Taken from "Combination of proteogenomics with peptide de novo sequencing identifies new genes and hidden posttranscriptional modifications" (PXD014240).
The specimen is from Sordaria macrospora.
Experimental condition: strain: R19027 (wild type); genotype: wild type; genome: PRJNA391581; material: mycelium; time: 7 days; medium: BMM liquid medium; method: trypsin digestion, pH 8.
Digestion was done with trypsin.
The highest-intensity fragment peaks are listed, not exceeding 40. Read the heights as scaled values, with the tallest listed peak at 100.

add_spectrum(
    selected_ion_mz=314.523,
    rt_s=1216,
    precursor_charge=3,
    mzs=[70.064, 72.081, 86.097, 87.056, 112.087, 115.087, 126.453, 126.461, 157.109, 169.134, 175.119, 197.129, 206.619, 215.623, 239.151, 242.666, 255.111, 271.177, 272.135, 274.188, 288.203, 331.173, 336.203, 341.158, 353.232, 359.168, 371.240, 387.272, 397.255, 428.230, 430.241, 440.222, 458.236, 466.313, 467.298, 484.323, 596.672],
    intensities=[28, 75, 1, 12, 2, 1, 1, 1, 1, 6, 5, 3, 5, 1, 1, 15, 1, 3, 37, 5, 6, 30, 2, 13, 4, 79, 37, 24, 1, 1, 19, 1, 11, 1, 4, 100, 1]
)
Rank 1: RDSVPVRI
Est. probability: 99%
Modifications: none | Molecular formula: C40H72N14O12 | Calculated mass: 940.5454 Da | Cleavages seen: 5 of 7 | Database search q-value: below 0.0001 | From protein: D-lactate dehydrogenase (SMACR_01464, A0A8S8ZUD3) | Location: 354-361 | Protein's organism: Sordaria macrospora | Observed mass: 940.547 Da | Stretches of unproven order: R1-D2, R7-I8
Labelled peaks:
288.20 → y2
387.27 → y3
484.32 → y4
242.67 → y4²⁺
272.14 → b2
359.17 → b3
458.24 → b4
271.18 → y2-NH3
466.31 → y4-H2O
467.30 → y4-NH3
255.11 → b2-NH3
341.16 → b3-H2O
440.22 → b4-H2O
331.17 → a3
430.24 → a4
169.13 → VP-CO internal
197.13 → VP internal
353.23 → PVR internal
70.06 → immonium P
72.08 → immonium V
86.10 → immonium L/I
112.09 → immonium R-NH3